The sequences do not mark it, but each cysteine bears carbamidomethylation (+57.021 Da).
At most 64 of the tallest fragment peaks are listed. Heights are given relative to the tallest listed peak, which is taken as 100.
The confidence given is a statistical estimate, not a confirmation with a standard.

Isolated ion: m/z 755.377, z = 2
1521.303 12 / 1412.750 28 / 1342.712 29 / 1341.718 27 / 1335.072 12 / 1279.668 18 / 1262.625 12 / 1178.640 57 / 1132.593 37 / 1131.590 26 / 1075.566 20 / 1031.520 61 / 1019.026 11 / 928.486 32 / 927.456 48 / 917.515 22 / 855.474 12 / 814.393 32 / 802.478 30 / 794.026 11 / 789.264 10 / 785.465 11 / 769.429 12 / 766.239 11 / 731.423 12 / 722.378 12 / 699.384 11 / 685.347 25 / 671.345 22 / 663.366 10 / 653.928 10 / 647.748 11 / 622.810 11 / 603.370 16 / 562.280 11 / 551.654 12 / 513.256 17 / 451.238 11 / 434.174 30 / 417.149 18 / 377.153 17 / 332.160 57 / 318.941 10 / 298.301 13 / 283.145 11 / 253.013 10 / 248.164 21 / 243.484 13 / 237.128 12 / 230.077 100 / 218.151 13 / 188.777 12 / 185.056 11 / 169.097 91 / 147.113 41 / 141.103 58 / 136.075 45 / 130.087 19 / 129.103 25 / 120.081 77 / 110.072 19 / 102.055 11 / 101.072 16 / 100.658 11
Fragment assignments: 147.113 -> y1 +K; 248.164 -> y2 +T; 731.423 -> y6; 1031.520 -> y9 +NDA; 169.097 -> b2 +PA; 332.160 -> b3 +Y; 129.103 -> y1-18; 130.087 -> y1-17; 141.103 -> a2; 101.072 -> Imm-Q; 120.081 -> Imm-F; 136.075 -> Imm-Y
Matches:
* PAYFNDAQRQATK [0.99]
PTMs: none; Theoretical neutral mass: 1508.7372 Da; Neutral mass: 1508.739 Da

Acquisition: The sample originates from Homo sapiens. Fragmentation technique: HCD.